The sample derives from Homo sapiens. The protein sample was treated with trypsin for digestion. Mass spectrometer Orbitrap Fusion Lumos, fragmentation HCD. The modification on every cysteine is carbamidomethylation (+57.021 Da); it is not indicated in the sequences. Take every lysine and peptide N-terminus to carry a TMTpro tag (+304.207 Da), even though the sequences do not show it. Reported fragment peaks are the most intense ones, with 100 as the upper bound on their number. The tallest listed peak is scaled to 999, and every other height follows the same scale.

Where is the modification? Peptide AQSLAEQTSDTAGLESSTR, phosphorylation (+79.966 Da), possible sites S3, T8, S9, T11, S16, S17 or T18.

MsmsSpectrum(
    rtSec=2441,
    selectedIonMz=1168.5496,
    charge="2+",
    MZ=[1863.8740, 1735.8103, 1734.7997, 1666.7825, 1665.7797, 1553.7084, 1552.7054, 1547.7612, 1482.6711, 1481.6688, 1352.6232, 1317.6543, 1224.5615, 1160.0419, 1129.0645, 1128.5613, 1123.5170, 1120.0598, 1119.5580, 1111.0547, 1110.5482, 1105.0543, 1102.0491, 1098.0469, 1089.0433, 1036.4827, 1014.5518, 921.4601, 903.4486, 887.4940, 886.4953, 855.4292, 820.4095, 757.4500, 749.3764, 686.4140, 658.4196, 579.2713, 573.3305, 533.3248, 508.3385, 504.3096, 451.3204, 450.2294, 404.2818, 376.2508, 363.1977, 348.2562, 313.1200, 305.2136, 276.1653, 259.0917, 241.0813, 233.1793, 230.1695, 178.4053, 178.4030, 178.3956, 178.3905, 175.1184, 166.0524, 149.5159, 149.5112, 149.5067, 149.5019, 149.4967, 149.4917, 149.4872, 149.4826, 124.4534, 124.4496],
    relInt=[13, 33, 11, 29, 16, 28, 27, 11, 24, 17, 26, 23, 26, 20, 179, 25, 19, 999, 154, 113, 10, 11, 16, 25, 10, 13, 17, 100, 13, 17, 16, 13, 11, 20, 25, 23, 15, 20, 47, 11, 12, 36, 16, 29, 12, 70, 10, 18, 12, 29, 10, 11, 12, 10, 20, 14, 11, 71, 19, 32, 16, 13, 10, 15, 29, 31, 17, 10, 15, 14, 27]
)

A modification at S3 accounts for y12 at 1224.5615, y13 at 1352.6232 and y15 at 1552.7054, whereas one at T8 does not. When tested against y12 at 1224.5615, y13 at 1352.6232 and y15 at 1552.7054, the placement at S3 holds and the placement at S9 does not. y9 at 921.4601, y13 at 1352.6232 and y15 at 1552.7054 can be explained by S3 but not by T11. Assigned site S3: AQS[Phospho]LAEQTSDTAGLESSTR.

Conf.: secure
Peak assignments:
| m/z | ion |
|---|---|
| 1119.56 | precursor-H3PO4++ |
| 921.46 | y9 |
| 376.25 | b1 |
| 573.33 | b3-H3PO4 |
| 504.31 | b2 |
| 175.12 | y1 |
| 450.23 | y4 |
| 1666.78 | y16 isotope |
| 305.21 | cleaved tag |
| 1553.71 | y15 isotope |
| 1552.71 | y15 |
| 1352.62 | y13 |
| 1224.56 | y12 |
| 749.38 | y7 |
| 1482.67 | y14 isotope |
| 1317.65 | b10-H3PO4 |
| 686.41 | b4-H3PO4 |
| 1160.04 | precursor-NH3++ |
| 579.27 | y5 |
| 757.45 | b5-H3PO4 |
| 1123.52 | y11 |
| 348.26 | a1 |
| 1014.55 | b7-H3PO4 |
| 1481.67 | y14 |
| 887.49 | b6-H3PO4 isotope |
| 886.50 | b6-H3PO4 |
| 1665.78 | y16 |
| 903.45 | y9-H2O |
| 1036.48 | y10 |
| 855.43 | b5 |
| 820.41 | y8 |
| 1734.80 | y17-H3PO4 |
| 276.17 | y2 |
| 363.20 | y3 |